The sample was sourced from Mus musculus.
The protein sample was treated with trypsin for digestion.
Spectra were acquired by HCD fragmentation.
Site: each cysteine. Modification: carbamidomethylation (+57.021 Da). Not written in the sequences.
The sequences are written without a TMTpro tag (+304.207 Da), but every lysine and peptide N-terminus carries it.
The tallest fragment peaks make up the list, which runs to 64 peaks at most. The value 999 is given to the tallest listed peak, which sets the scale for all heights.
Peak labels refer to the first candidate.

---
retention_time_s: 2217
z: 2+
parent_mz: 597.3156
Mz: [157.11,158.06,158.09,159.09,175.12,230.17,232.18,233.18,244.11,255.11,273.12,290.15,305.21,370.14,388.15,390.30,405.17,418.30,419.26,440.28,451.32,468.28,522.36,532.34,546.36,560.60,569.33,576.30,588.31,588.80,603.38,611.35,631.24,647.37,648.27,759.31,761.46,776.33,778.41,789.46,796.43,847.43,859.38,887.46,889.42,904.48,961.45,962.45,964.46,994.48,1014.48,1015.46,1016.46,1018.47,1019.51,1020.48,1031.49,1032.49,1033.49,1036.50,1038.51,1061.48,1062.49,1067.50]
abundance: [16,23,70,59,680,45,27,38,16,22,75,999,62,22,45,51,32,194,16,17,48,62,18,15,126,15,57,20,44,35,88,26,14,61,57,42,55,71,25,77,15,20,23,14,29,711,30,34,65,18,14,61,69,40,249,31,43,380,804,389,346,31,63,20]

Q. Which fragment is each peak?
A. 175.12 (y1) | 290.15 (y2) | 405.17 (y3) | 648.27 (y5) | 776.33 (y6) | 418.30 (b1) | 546.36 (b2) | 603.38 (b3) | 789.46 (b4) | 904.48 (b5) | 1019.51 (b6) | 157.11 (y1-H2O) | 158.09 (y1-NH3) | 273.12 (y2-NH3) | 388.15 (y3-NH3) | 631.24 (y5-NH3) | 759.31 (y6-NH3) | 887.46 (b5-NH3) | 390.30 (a1) | 761.46 (a4) | 588.31 (parent-H2O^2+) | 588.80 (parent-NH3^2+) | 244.11 (int. GW) | 159.09 (imm(W)) | 305.21 (whole tag)

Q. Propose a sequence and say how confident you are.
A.
1) LQGWDDR (0.99)